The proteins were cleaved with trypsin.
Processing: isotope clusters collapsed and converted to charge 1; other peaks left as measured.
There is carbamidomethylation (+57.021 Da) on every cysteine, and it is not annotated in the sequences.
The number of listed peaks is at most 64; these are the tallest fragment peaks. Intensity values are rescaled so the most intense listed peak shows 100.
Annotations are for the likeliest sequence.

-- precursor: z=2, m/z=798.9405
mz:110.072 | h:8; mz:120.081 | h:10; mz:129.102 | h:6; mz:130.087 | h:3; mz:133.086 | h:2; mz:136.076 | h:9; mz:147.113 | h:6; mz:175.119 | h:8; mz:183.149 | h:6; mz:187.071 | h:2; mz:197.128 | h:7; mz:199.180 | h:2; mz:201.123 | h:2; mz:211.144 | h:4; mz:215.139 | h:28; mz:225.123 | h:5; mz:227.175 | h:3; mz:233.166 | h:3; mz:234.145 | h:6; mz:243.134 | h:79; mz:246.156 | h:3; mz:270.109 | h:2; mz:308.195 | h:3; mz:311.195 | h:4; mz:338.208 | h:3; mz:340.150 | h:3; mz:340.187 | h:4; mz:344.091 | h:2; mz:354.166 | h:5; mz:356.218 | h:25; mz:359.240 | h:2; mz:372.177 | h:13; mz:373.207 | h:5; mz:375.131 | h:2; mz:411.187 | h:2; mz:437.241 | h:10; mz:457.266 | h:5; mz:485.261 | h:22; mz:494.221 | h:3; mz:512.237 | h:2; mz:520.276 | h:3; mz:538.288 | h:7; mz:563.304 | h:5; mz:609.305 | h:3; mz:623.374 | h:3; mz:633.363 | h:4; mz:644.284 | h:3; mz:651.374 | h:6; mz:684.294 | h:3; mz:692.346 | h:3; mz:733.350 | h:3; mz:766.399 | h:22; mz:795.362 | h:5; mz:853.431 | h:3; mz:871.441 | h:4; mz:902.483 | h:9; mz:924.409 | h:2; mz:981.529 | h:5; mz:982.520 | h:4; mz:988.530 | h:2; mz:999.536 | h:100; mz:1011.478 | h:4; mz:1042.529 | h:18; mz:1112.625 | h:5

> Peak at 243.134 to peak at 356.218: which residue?
Here the gap is 113.084, a match for leucine or isoleucine (L/I) with its residue mass of 113.084.

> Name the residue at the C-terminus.
Lysine, written K.

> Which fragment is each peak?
{"y1 +K": 147.113, "y2 +S": 234.145, "y5 +TID": 563.304, "y6 +E": 692.346, "y8 +PI": 902.483, "y9 +P": 999.536, "y10 +I": 1112.625, "b2 +IE": 243.134, "b3 +I": 356.218, "b4 +E": 485.261, "y1-H2O": 129.102, "y1-NH3": 130.087, "y9-H2O": 981.529, "b2-H2O": 225.123, "b3-H2O": 338.208, "a2": 215.139, "a4": 457.266, "internal IP-CO": 183.149, "internal IP": 211.144, "internal IPP": 308.195, "internal EIP": 340.187, "internal EIE-H2O": 354.166, "internal EIE": 372.177, "internal EIPP": 437.241, "internal PPIET": 538.288, "internal PPIETI": 651.374}

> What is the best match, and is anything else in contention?
IEIEIPPIETIDSK (0.99)